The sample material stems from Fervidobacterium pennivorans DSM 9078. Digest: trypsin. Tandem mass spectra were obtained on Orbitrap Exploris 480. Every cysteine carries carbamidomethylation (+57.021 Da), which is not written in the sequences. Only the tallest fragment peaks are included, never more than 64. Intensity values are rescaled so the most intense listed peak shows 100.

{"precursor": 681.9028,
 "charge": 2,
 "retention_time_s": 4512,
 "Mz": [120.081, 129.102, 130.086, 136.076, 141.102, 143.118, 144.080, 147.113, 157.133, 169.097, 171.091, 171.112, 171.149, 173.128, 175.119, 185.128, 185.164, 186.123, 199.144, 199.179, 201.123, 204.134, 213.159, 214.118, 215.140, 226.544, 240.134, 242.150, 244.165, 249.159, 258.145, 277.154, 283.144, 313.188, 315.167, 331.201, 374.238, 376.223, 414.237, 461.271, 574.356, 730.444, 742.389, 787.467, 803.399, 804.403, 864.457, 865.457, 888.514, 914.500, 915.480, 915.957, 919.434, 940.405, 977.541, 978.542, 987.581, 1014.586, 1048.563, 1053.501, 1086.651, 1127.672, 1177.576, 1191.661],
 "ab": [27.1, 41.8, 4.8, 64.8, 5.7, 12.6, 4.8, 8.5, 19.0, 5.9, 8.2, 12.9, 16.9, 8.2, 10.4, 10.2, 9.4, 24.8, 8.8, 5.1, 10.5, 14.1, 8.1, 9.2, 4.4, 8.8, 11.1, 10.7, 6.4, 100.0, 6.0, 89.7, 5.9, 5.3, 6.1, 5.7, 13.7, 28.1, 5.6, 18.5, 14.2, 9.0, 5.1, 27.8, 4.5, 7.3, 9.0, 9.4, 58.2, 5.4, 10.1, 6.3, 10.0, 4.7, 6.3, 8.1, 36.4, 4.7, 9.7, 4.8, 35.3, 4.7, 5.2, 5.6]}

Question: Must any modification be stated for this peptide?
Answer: No, none to report.

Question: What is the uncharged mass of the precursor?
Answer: That works out to 1361.791 Da: (m/z − 1.00728) × 2.

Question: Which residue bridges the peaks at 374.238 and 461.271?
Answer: The separation is 87.033, consistent with serine (S) at residue mass 87.032.

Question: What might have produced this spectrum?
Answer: YIVVTGGVLSGIGK 0.99

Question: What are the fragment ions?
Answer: y1-H2O = 129.102, y1-NH3 = 130.086, immonium Y = 136.076, y1 = 147.113, internal VV-CO = 171.149, internal VT-CO = 173.128, internal IV-CO = 185.164, y2-H2O = 186.123, internal VV = 199.144, internal VT = 201.123, y2 = 204.134, internal IV = 213.159, internal GGV = 214.118, internal VTG-H2O = 240.134, a2 = 249.159, internal VTG = 258.145, b2 = 277.154, internal VTGG = 315.167, y4 = 374.238, b3 = 376.223, y5 = 461.271, y6 = 574.356, y8 = 730.444, y9 = 787.467, y10 = 888.514, y11 = 987.581, y12 = 1086.651
Looks chimeric with: AVAAAINYDALIR, 2+, precursor 680.88. Ions: b2 = 171.112, y1 = 175.119, b3 = 242.150, b4 = 313.188, y7 = 864.457, y8 = 977.541